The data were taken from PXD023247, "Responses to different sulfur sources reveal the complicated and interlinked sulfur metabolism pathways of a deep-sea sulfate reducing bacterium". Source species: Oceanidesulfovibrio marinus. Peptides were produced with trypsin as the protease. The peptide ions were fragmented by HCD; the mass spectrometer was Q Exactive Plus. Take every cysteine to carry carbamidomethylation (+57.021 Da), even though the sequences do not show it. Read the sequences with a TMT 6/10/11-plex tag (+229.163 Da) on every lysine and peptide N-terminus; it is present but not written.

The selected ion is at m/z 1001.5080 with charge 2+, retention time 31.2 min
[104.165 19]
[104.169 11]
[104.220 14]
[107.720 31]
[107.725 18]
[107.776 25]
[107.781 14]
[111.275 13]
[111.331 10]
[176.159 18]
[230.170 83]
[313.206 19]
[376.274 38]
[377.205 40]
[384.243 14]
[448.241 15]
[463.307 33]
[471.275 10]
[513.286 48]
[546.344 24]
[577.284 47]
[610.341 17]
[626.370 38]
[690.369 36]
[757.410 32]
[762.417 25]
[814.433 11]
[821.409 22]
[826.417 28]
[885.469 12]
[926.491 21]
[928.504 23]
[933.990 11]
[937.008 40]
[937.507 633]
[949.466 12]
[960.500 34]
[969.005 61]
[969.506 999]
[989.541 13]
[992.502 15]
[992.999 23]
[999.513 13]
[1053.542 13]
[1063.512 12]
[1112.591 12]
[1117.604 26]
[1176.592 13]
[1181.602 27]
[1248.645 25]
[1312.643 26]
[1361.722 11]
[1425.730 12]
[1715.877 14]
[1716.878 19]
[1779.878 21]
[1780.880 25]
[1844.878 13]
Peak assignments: 376.274 = y1, 463.307 = y2, 610.341 = y3, 826.417 = y5, 1053.542 = y7, 1181.602 = y9, 1312.643 = y10, 1425.730 = y11, 377.205 = b1, 448.241 = b2, 577.284 = b3, 690.369 = b4, 821.409 = b5, 949.466 = b7, 1063.512 = b8, 1176.592 = b9, 546.344 = y3-CH4SO, 762.417 = y5-CH4SO, 989.541 = y7-CH4SO, 1117.604 = y9-CH4SO, 1248.645 = y10-CH4SO, 1361.722 = y11-CH4SO, 384.243 = b2-CH4SO, 513.286 = b3-CH4SO, 626.370 = b4-CH4SO, 757.410 = b5-CH4SO, 814.433 = b6-CH4SO, 885.469 = b7-CH4SO, 999.513 = b8-CH4SO, 1112.591 = b9-CH4SO, 969.506 = parent-CH4SO²⁺, 992.502 = parent-H2O²⁺, 992.999 = parent-NH3²⁺, 230.170 = cleaved tag
First choice: M(ox)AEIMGANISEM(ox)SK
Conf.: strong
Monoisotopic mass: 2000.9987 Da
Mass error: +1.4 ppm
Explained intensity: 62%
Bond coverage: 11 of 13
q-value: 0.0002
Taxon: Oceanidesulfovibrio marinus
Order not shown by the fragments: G6-A7, S10-E11